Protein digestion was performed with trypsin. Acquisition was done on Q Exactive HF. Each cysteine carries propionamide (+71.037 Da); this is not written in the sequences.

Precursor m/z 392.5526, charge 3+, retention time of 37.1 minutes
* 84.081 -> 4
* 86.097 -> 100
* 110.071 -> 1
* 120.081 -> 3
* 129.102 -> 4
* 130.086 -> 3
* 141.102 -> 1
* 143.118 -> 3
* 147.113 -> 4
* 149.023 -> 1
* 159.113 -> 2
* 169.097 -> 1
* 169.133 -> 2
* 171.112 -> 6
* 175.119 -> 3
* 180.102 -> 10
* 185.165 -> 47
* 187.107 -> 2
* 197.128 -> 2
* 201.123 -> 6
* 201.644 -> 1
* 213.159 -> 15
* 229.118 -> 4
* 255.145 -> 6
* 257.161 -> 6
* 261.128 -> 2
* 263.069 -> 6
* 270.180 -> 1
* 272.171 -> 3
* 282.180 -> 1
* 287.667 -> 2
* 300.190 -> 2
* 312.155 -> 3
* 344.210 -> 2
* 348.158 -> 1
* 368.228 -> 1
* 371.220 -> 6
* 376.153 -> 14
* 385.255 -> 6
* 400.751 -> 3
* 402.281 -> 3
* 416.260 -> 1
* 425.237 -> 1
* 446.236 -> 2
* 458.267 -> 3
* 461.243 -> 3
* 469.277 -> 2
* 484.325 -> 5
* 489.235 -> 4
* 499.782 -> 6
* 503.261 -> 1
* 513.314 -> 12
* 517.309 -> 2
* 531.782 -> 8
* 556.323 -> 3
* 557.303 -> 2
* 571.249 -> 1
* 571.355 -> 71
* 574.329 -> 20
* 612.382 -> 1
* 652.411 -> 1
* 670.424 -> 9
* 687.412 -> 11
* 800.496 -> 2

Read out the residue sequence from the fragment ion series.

The neutral mass is 1174.636 Da for the 3+ precursor at m/z 392.5526.

y ladder as read from the C-terminus, with water plus a proton (19.018) as the base:
y1 147.113: +128.095 = K
y3 402.281: +255.168 = a gap that may be R + V (this step gives no order)
y4 517.309: +115.028 = D
y5 574.329: +57.020 = G
y6 687.412: +113.083 = L/I
y7 800.496: +113.084 = L/I
Subtract the last y ion from the whole peptide (MH+): 375.15 = a gap (residues unknown)

We read the b series from the N-terminus, starting from a proton (1.007):
b2 261.128: +260.121 = a gap that may be L/I + M(+15.99), or P + Y (this step gives no order)
b3 376.153: +115.025 = D
b4 489.235: +113.082 = L/I

The steps fix (260.121 Da)DLLGD(255.168 Da)K, where a mass stands for residues that they leave open. Any L could be I.

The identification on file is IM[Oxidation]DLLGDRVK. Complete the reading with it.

- IM[Oxidation]: calculated 260.119, observed 260.121
- RV: calculated 255.170, observed 255.168
The peptide's calculated mass is 1174.638 Da.

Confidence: confident
Peak assignments: 86.097 = L/I immonium, 574.329 = y5, 376.153 = b3, 687.412 = y6, 531.782 = y9²⁺, 263.069 = internal-M[Oxidation]D, 201.123 = internal-DL-CO, 499.782 = y9-CH4SO²⁺, 385.255 = y3-NH3, 171.112 = internal-LG, 371.220 = precursor-CH4SO³⁺, 229.118 = internal-DL, 489.235 = b4, 129.102 = y1-H2O, 84.081 = K-NH3 immonium, 147.113 = y1, 402.281 = y3, 458.267 = y8²⁺, 143.118 = internal-LG-CO, 400.751 = y7²⁺, 556.323 = y5-H2O, 461.243 = a4, 312.155 = b3-CH4SO, 130.086 = y1-NH3, 800.496 = y7, 557.303 = y5-NH3, 261.128 = b2, 344.210 = y6²⁺, 197.128 = b2-CH4SO, 517.309 = y4, 287.667 = y5²⁺, 201.644 = y3²⁺, 425.237 = b4-CH4SO, 348.158 = a3